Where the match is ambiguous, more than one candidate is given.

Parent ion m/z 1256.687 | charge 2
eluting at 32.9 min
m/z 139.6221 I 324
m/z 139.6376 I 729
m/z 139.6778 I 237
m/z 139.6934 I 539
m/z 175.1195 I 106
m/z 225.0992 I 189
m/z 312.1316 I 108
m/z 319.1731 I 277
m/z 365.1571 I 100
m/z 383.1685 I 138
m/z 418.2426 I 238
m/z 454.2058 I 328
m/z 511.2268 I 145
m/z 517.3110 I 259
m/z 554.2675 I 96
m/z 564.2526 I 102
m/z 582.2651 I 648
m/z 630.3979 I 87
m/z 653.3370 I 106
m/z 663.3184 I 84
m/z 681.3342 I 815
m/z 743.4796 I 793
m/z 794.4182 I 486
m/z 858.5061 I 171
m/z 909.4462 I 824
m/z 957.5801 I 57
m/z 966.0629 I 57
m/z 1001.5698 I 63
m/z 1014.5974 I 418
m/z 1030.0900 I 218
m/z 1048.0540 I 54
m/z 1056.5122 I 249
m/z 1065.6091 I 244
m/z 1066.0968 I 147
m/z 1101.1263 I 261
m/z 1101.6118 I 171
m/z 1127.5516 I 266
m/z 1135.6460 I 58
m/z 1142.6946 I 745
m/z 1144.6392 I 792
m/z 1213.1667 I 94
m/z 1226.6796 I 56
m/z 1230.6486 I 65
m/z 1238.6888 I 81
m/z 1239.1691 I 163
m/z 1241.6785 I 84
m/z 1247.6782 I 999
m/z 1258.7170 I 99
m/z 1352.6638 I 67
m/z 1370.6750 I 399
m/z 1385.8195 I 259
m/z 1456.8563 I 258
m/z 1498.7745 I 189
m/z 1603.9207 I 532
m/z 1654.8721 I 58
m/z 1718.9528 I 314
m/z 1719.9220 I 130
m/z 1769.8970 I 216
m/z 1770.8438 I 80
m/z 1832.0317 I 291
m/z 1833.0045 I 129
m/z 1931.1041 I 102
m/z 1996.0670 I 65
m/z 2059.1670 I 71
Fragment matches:
175.12 → y1
319.17 → y3
418.24 → y4
517.31 → y5
630.40 → y6
743.48 → y7
858.51 → y8
957.58 → y9
1014.60 → y10
1142.69 → y11
1385.82 → y13
1456.86 → y14
1603.92 → y15
1718.95 → y16
1832.03 → y17
1931.10 → y18
966.06 → y18(2+)
1001.57 → y19(2+)
2059.17 → y20
1030.09 → y20(2+)
1065.61 → y21(2+)
1101.13 → y22(2+)
1144.64 → y23(2+)
1213.17 → y24(2+)
225.10 → b2
312.13 → b3
383.17 → b4
454.21 → b5
511.23 → b6
582.27 → b7
681.33 → b8
794.42 → b9
909.45 → b10
1056.51 → b11
1127.55 → b12
1370.68 → b14
1498.77 → b15
1654.87 → b17
1769.90 → b18
1996.07 → b20
365.16 → b4-H2O
564.25 → b7-H2O
663.32 → b8-H2O
1352.66 → b14-H2O
554.27 → a7
653.34 → a8
1247.68 → prec-H2O(2+)
Possible sequences:
  SHSAAGAVIDFAKDKGVDLIVVGSR | very strong, 99%
PTMs: none | Elemental formula: C110H182N32O35 | Explained intensity: 81% | Cleavages seen: 22 of 24 | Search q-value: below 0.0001 | Protein: Universal stress protein family (DVU_2100, Q72A97) | Residues: 85-109 | Residues the ladder does not order: K13-D14, G23-S24

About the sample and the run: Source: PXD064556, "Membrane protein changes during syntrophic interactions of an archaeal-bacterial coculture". Species in the dataset: Nitratidesulfovibrio vulgaris str. Hildenborough and Methanococcus maripaludis S2. Stationary-phase cells pelleted, washed, sonicated in Tris; 100 µg protein reduced, alkylated and trypsin-digested by protein aggregation capture; peptides analysed by EASY nanoLC1000 with Orbitrap Exploris 480 MS/MS, label-free. Sample details: material: whole cells; medium: CCMA medium, anaerobic, 37 °C; time: stationary phase. Enzymatic digestion was performed using trypsin. Acquisition details: instrument Orbitrap Exploris 480, fragmentation HCD.